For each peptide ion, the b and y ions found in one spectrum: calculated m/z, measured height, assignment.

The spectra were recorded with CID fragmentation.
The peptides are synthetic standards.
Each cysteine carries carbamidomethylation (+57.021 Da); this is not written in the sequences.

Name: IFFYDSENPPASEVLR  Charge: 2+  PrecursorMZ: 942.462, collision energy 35
288.203	1	y2
387.271	2	y3
408.228	2	b3
434.748	1	y8^2
491.769	1	y9^2
516.314	3	y4
556.291	1	y10^2
571.292	1	b4
599.807	1	y11^2
603.346	7	y5
657.320	1	y12^2
674.383	2	y6
686.318	5	b5
738.852	3	y13^2
771.436	10	y7
773.350	2	b6
812.386	9	y14^2
868.489	100	y8
902.393	11	b7
982.532	24	y9
1016.436	40	b8
1111.574	4	y10
1113.489	3	b9
1198.606	9	y11
1210.542	1	b10
1281.579	3	b11
1313.633	7	y12
1368.611	2	b12
1476.697	3	y13
1497.653	1	b13
1596.722	1	b14
1623.765	1	y14
1709.806	2	b15
1770.833	1	y15

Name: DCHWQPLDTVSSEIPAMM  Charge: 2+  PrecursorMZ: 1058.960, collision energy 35
352.136	1	y3
413.124	1	b3
449.189	52	y4
562.273	8	y5
577.240	1	b9^2
599.203	4	b4
670.290	1	b11^2
691.315	1	y6
727.262	22	b5
778.328	5	b13^2
778.347	5	y7
824.314	1	b6
834.870	5	b14^2
865.379	7	y8
883.396	3	b15^2
918.915	18	b16^2
921.432	1	y16^2
937.398	7	b7
964.448	2	y9
984.435	29	b17^2
1001.447	2	y17^2
1065.495	1	y10
1153.473	3	b9
1180.522	1	y11
1252.542	17	b10
1293.606	1	y12
1339.574	6	b11
1390.659	17	y13
1426.606	3	b12
1518.718	1	y14
1555.648	11	b13
1668.732	100	b14
1704.797	1	y15
1765.785	1	b15
1836.822	1	b16
1841.856	1	y16
1967.863	1	b17

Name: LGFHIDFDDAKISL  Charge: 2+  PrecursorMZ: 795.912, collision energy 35
318.181	1	b3
332.218	2	y3
381.206	1	y7^2
415.713	1	b7^2
454.740	1	y8^2
455.240	10	b4
460.313	4	y4
473.227	1	b8^2
512.253	1	y9^2
531.350	13	y5
566.259	1	b10^2
568.324	18	b5
568.795	18	y10^2
630.306	31	b11^2
637.325	14	y11^2
646.377	7	y6
683.351	14	b6
686.848	100	b12^2
710.859	6	y12^2
730.364	26	b13^2
739.370	5	y13^2
761.404	4	y7
830.420	7	b7
908.472	10	y8
945.446	14	b8
1023.499	21	y9
1060.473	27	b9
1131.510	47	b10
1136.583	11	y10
1259.605	21	b11
1273.642	1	y11
1372.690	1	b12
1420.711	1	y12
1459.722	1	b13
1477.732	1	y13

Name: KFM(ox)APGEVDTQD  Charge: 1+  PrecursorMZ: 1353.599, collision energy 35
423.206	1	b3
478.178	1	y4
494.243	3	b4
577.246	1	y5
591.296	1	b5
648.317	1	b6
706.289	1	y6
763.310	1	y7
777.360	11	b7
860.363	100	y8
876.428	19	b8
931.400	33	y9
991.455	79	b9
1078.436	8	y10
1092.503	13	b10
1220.562	41	b11
1225.504	12	y11